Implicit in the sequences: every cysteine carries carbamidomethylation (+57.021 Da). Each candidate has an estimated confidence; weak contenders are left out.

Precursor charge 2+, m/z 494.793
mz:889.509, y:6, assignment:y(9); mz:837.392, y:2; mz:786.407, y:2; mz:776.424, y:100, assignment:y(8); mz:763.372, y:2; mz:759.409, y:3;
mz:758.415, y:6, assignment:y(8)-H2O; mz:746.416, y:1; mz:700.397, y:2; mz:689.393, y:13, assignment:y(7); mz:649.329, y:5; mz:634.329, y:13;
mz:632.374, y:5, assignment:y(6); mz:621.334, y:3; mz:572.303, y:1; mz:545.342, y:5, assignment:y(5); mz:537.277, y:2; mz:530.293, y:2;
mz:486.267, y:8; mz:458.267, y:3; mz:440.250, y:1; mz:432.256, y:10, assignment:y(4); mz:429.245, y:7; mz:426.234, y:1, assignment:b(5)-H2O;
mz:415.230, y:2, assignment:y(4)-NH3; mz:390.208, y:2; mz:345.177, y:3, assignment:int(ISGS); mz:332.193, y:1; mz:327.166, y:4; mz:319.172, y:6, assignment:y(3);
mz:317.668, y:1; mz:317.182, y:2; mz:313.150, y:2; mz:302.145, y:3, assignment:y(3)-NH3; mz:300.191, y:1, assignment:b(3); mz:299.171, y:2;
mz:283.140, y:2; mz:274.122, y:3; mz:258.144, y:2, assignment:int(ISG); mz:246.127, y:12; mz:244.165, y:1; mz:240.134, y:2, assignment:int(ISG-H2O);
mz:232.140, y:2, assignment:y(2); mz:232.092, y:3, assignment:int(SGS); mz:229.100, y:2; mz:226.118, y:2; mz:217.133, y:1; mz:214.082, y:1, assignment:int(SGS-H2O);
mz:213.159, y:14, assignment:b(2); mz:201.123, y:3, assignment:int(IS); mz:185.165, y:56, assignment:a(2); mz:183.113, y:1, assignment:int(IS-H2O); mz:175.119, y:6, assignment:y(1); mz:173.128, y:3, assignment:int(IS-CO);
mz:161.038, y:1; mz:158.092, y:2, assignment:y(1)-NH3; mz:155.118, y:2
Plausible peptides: {"VISGSILSGR": "almost certain"}
Modifications: none
Formula: C42H77N13O14
Calculated monoisotopic mass: 987.5713 Da
Matched intensity: 72%
Protein match: Na(+)-translocating NADH-quinone reductase subunit A (nqrA, Q5LLJ1)
Location: 300-309
Stretches of unproven order: none
Likely interfering peptide: RSIEYMGLTPGQK/3 at m/z 493.92, with y(3) 332.193, y(4) 429.245, b(4) 486.267, y(5) 530.293, b(5) 649.329, y(7) 700.397, b(7) 837.392

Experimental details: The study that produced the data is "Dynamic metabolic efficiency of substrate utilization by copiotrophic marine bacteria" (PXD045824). Species in the dataset: Alteromonas macleodii and Ruegeria pomeroyi DSS-3. Conditions of this sample: strain: DSS-3; material: cells; medium: acetate. enzyme=trypsin. MS used: Orbitrap Fusion.